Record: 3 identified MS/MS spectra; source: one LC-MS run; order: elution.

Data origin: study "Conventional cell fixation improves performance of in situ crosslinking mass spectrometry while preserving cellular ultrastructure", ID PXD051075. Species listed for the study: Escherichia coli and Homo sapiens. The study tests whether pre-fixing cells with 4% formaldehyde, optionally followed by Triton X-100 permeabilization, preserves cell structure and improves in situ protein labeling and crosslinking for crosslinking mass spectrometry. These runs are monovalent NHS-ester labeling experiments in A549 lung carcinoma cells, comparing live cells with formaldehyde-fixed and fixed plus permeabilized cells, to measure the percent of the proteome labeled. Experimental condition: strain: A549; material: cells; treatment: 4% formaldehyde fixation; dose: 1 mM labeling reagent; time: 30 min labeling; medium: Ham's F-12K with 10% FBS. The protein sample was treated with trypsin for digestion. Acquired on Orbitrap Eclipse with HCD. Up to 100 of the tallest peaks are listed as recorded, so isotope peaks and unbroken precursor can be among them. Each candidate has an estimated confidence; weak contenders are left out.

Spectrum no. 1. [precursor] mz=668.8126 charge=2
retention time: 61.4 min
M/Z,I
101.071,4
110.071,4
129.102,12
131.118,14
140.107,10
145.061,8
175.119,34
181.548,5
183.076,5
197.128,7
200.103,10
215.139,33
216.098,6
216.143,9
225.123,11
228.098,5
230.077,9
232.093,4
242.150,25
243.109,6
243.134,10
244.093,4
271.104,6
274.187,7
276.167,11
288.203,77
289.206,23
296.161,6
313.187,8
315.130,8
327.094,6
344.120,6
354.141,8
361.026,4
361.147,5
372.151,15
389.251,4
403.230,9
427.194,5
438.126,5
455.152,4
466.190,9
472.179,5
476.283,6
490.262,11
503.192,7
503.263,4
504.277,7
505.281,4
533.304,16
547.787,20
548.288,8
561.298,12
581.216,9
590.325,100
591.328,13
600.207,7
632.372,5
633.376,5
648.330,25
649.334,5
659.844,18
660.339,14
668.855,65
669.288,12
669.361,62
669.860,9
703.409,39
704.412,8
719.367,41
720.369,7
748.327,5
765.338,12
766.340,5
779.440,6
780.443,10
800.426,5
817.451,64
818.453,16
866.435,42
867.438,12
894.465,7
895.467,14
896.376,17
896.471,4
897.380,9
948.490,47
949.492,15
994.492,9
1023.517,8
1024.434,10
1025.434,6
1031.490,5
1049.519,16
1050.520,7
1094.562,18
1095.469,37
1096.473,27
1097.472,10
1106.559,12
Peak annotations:
y8: 1095.469
y1: 175.119
y8 13C: 1096.473
b2: 242.150
y6: 896.376
y5: 765.338
b2-NH3: 225.123
y8 13C2: 1097.472
y7: 1024.434
y6 13C: 897.380
y4: 581.216
y3: 466.190
b3: 313.187
b3-NH3: 296.161
y7 13C: 1025.434
y5 13C: 766.340
Imm-Q: 101.071
Assignment: LQAQMK[Propionyl]DC[Carbamidomethyl]MR, high
Modified residues: propionylation on K6 and carbamidomethylation on C8; Theoretical neutral mass: 1335.6097 Da

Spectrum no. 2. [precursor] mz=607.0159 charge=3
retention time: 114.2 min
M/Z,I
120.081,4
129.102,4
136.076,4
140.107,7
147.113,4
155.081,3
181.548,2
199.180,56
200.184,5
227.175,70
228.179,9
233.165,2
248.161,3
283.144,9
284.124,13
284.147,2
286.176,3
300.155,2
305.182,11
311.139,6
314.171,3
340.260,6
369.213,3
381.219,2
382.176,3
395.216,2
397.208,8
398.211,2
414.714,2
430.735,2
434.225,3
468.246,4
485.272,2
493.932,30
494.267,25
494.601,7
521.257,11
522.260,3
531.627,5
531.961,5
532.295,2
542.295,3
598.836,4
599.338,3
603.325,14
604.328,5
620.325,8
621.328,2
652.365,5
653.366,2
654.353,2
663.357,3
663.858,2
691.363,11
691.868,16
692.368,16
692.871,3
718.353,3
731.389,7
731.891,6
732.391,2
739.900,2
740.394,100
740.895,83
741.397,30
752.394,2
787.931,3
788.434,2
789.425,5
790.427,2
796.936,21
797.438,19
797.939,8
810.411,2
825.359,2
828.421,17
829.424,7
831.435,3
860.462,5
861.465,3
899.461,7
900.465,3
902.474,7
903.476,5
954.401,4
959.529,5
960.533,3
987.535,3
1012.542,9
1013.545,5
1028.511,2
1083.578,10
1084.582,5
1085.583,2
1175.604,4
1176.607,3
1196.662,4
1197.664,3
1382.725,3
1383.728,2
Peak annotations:
y14++: 740.394
y14++ 13C: 740.895
b2: 227.175
a2: 199.180
y14++ 13C2: 741.397
y14+++: 493.932
y14+++ 13C: 494.267
y15++: 796.936
y15++ 13C: 797.438
y8: 828.421
y13++ 13C: 692.368
y13++: 691.868
int. PGE: 284.124
y7: 691.363
y3: 305.182
y5: 521.257
y10: 1083.578
y9: 1012.542
b2 13C: 228.179
int. LPGE: 397.208
y15++ 13C2: 797.939
y6: 620.325
y14-H2O++: 731.389
y14+++ 13C2: 494.601
y8 13C: 829.424
b3: 340.260
y14-H2O++ 13C: 731.891
y15+++: 531.627
a2 13C: 200.184
int. PGELAK[Propionyl]: 652.365
y10 13C: 1084.582
y15+++ 13C: 531.961
y9 13C: 1013.545
y1-H2O: 129.102
int. PGELA: 468.246
y11: 1196.662
y11++: 598.836
y1: 147.113
y13++ 13C2: 692.871
int. PG: 155.081
y11++ 13C: 599.338
y12++: 663.357
y11 13C: 1197.664
y4: 434.225
y13: 1382.725
y2: 248.161
y10++: 542.295
int. ELA: 314.171
y5 13C: 522.260
y15-H2O++: 787.931
y6 13C: 621.328
y14-H2O++ 13C2: 732.391
int. GEL: 300.155
y13 13C: 1383.728
y8-H2O: 810.411
y15-H2O++ 13C: 788.434
y12-H2O++: 654.353
y15+++ 13C2: 532.295
int. PGELAK[Propionyl] 13C: 653.366
y8++: 414.714
y10 13C2: 1085.583
int. LPGE 13C: 398.211
y12++ 13C: 663.858
Assignment: LLLPGELAK[Propionyl]HAVSEGTK, high
Modified residues: propionylation on K9; Theoretical neutral mass: 1818.0251 Da

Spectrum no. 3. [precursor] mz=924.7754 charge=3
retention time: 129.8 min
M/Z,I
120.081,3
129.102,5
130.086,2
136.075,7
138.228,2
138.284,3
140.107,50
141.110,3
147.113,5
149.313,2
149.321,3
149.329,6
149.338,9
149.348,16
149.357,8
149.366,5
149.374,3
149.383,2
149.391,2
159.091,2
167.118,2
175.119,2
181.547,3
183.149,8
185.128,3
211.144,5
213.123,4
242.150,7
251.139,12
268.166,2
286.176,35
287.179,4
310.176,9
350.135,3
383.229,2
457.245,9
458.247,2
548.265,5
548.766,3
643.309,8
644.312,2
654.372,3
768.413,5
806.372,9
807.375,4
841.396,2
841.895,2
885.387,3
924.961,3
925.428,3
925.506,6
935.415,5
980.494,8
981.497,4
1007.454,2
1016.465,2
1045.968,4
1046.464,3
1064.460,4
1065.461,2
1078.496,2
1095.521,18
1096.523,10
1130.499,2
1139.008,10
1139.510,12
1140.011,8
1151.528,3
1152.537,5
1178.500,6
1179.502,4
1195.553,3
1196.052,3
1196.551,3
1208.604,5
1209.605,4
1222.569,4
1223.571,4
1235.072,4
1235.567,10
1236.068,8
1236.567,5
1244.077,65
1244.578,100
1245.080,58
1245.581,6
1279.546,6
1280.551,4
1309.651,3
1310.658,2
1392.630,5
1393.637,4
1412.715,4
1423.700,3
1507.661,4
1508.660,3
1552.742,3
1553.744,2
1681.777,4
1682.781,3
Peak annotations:
y20++ 13C: 1244.578
y20++: 1244.077
y20++ 13C2: 1245.080
b2: 286.176
y18++ 13C: 1139.510
y18++: 1139.008
y20-NH3++: 1235.567
y2: 310.176
y6: 806.372
y3: 457.245
int. PI-CO: 183.149
y18++ 13C2: 1140.011
y5: 643.309
y20-NH3++ 13C: 1236.068
Imm-Y: 136.075
y9: 1178.500
y10: 1279.546
y20++ 13C3: 1245.581
y1-H2O: 129.102
y1: 147.113
y11: 1392.630
int. PIWTRN: 768.413
int. PI: 211.144
y20-NH3++ 13C2: 1236.567
y7: 935.415
y10 13C: 1280.551
y9 13C: 1179.502
b2 13C: 287.179
y20-H2O++: 1235.072
y6 13C: 807.375
y8: 1064.460
y17++: 1045.968
y12: 1507.661
y11 13C: 1393.637
y19++ 13C: 1196.052
y17++ 13C: 1046.464
int. PIWTR: 654.372
y12 13C: 1508.660
y19++: 1195.553
Imm-F: 120.081
int. EYG: 350.135
y19++ 13C2: 1196.551
y18-NH3++: 1130.499
y3 13C: 458.247
y8 13C: 1065.461
Imm-W: 159.091
b3: 383.229
b2-H2O: 268.166
y5 13C: 644.312
y1-NH3: 130.086
Assignment: TK[Propionyl]PIWTRNPDDITNEEYGEFYK, high
Modified residues: propionylation on K2; Theoretical neutral mass: 2771.3079 Da